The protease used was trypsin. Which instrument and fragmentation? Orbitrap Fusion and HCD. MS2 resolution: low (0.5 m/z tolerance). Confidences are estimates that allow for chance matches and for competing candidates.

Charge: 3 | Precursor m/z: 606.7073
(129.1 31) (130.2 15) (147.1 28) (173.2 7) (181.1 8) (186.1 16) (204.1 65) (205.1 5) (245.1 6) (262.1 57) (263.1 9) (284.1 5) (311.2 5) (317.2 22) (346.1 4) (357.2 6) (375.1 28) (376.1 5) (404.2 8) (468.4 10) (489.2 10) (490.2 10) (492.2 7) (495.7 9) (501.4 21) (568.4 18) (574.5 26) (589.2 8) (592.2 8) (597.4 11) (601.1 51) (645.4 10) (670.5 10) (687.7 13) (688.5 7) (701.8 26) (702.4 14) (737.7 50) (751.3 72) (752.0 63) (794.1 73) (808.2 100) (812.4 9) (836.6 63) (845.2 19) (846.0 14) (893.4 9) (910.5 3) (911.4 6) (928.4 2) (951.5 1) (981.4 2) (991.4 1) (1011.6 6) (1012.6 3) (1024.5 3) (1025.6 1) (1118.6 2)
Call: SIRVTIHTARPGIVIGK
Confidence in the match: firm
Close rivals: -
Modifications: none | Formula: C81H144N26O21 | Mass error: +0.1 ppm | Cleavages seen: 9 of 16 | Precursor neutral mass: 1817.100 Da
Explained peaks: 129.1 y1-H2O+, 147.1 y1+, 173.2 a2+, 186.1 y2-H2O+, 204.1 y2+, 317.2 y3+, 357.2 b3+, 404.2 b7++, 468.4 b13+++, 501.4 b14+++, 568.4 b10++ or y6-H2O+, 601.1 precursor-H2O+++, 645.4 b12++, 670.5 b6+, 701.8 b13++, 751.3 b14++, 808.2 b15++, 836.6 b16++, 910.5 y9+, 1011.6 y10+, 1012.6 y10+ 13C